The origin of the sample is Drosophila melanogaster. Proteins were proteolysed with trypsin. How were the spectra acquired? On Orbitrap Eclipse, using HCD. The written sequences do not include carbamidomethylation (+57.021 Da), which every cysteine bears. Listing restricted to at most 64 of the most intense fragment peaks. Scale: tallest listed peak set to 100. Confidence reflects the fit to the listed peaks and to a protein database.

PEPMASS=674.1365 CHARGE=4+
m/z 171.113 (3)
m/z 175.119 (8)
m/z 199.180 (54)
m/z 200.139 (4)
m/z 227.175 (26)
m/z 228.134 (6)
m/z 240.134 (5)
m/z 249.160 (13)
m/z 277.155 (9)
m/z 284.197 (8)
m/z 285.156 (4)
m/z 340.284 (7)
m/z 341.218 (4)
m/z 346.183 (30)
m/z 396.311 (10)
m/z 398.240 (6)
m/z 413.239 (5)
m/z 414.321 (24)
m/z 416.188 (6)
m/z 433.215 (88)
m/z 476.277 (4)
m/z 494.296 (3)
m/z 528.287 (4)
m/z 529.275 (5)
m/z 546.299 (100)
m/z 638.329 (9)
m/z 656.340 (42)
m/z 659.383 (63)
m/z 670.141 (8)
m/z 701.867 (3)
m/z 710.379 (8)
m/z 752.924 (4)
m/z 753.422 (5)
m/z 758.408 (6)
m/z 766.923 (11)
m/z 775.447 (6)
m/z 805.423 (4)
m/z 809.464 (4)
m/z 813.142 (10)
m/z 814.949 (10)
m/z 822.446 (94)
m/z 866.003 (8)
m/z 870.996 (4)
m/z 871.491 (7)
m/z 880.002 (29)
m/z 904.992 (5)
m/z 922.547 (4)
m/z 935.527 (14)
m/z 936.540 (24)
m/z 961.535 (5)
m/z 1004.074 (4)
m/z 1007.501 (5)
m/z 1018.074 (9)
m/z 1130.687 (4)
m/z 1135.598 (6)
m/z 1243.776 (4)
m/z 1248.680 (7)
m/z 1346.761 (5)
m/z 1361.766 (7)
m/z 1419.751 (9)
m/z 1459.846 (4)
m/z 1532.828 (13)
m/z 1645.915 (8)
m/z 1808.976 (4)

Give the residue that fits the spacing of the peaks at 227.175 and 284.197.
It works out to 57.022, which fits glycine (G) (residue mass 57.021).

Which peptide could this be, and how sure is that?
IIGESESKYKLLGLNLLYLLSGNR - 0.98

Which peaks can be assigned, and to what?
  171.113 int IG
  175.119 y1
  199.180 a2
  200.139 int LN-CO
  227.175 b2
  228.134 int LN
  249.160 int LY-CO
  277.155 int LY
  284.197 b3
  285.156 int GLN
  341.218 int LNL
  346.183 y3
  398.240 int LGLN
  413.239 b4
  416.188 y4-NH3
  433.215 y4
  528.287 y5-H2O
  529.275 y5-NH3
  546.299 y5
  659.383 y6
  805.423 y7-NH3
  814.949 b15-NH3^2
  822.446 y7
  870.996 b16-H2O^2
  871.491 b16-NH3^2
  880.002 b16^2
  935.527 y8
  936.540 b17^2
  1007.501 b9
  1018.074 b18^2
  1135.598 b10
  1248.680 b11
  1361.766 b12
  1645.915 b15

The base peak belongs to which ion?
m/z: 546.299 | Ion: y5 | Description: the last 5 residues (LSGNR), charge 1+